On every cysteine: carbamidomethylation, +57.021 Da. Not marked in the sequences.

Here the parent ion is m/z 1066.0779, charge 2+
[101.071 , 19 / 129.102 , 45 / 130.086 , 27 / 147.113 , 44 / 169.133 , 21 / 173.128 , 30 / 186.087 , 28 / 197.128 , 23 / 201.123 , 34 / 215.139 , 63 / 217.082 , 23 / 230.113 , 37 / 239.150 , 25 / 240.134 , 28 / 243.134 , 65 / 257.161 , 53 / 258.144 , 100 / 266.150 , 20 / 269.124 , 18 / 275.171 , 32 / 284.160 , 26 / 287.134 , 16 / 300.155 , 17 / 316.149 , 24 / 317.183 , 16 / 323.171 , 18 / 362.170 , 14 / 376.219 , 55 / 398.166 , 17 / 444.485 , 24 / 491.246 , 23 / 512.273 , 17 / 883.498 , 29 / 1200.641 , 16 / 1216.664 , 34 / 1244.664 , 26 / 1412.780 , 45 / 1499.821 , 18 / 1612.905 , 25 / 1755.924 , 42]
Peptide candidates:
- IEGQTVVRPYTPVSLDTQK	0.90
Calculated monoisotopic mass: 2130.1321 Da
Intensity explained: 81%
Bond coverage: 8 of 18
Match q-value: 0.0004
Observed mass: 2130.141 Da
Residues the ladder does not order: I1-E2, Q4-R8, P9-T11, P12-L15
Annotation: 101.071 -> imm. Q | 129.102 -> y1-H2O | 130.086 -> y1-NH3 | 147.113 -> y1 | 169.133 -> int PV-CO | 173.128 -> int TV-CO | 186.087 -> int GQ | 197.128 -> int PV | 201.123 -> int TV | 215.139 -> a2 | 217.082 -> int DT | 230.113 -> int QT | 243.134 -> b2 | 257.161 -> y2-H2O | 258.144 -> y2-NH3 | 266.150 -> int PVS-H2O | 269.124 -> int GQT-H2O | 275.171 -> y2 | 284.160 -> int PVS | 287.134 -> int GQT | 300.155 -> b3 | 316.149 -> int SLD | 362.170 -> int PYT | 376.219 -> y3 | 491.246 -> y4 | 512.273 -> int PVSLD | 883.498 -> b8 | 1216.664 -> a11 | 1244.664 -> b11 | 1755.924 -> b16

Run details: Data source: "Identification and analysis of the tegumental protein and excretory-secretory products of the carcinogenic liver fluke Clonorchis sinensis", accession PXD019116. Species in the dataset: Rattus norvegicus and Clonorchis sinensis. Proteins in urea lysis buffer were acetone precipitated, reduced, alkylated and trypsin digested, then desalted on Strata X SPE. NanoLC (EASY-nLC 1000, C18) coupled to an LTQ Orbitrap Elite, data-dependent top-20 HCD. The proteins were cleaved with trypsin. Acquisition instrument: LTQ Orbitrap Elite.